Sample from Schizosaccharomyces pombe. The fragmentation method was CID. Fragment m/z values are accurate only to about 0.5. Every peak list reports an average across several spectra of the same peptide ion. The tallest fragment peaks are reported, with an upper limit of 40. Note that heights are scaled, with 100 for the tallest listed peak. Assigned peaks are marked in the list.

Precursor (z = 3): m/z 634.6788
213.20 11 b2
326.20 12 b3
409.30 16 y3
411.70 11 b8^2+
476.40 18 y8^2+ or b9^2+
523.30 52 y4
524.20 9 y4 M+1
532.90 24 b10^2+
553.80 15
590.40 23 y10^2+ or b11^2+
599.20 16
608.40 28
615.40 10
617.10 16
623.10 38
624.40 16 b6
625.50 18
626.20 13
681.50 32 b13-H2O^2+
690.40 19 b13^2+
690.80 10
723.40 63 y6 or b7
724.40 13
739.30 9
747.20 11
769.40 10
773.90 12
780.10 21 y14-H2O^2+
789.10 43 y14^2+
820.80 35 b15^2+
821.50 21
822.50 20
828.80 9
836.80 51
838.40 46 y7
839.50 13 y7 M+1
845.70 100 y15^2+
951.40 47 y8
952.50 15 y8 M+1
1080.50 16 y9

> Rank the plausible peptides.
IVLPSNVVELDSLNFDK (very high, 99%)

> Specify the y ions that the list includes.
y3, y4, y7, y8, y9, y14 and y15.